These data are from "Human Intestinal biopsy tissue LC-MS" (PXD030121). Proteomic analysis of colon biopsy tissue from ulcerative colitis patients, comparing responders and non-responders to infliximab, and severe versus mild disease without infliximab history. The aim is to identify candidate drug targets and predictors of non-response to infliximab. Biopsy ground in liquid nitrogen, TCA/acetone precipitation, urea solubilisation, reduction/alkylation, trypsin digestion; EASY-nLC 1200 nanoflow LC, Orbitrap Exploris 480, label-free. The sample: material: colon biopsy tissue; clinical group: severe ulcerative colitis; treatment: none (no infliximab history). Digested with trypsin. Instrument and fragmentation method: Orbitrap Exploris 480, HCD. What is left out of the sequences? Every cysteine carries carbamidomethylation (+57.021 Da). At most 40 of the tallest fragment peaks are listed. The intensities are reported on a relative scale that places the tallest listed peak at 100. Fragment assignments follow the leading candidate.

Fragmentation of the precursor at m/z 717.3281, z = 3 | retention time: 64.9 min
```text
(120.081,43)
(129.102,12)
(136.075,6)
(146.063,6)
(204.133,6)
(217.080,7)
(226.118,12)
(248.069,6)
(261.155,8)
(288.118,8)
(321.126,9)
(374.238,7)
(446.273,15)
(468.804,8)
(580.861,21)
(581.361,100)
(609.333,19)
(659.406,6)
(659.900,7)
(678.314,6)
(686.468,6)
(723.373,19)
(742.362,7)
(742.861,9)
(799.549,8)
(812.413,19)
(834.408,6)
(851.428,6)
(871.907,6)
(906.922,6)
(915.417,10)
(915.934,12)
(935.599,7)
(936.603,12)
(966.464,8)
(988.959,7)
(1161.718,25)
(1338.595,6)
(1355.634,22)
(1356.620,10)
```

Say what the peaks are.
120.08 = immonium F; 1355.63 = y(11); 723.37 = y(6); 609.33 = y(5); 446.27 = y(4); 915.42 = y(15)^2; 742.86 = y(12)^2 isotope; 321.13 = b(2); 966.46 = y(8); 988.96 = y(16)^2; 742.36 = y(12)^2; 678.31 = y(11)^2; 1338.60 = y(11)-NH3; 146.06 = a(1); 136.08 = immonium Y; 871.91 = y(14)^2; 906.92 = y(15)-NH3^2; 834.41 = y(7)-NH3; 851.43 = y(7)

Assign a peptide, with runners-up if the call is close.
[Acetyl]-MFSCVKPYEDQNYSALR
Conf.: very high, 99%
Other contenders: none found

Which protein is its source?
Calpain-5 (CAPN5, O15484), residues 1 to 17.

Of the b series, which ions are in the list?
b2.

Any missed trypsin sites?
No missed cleavages.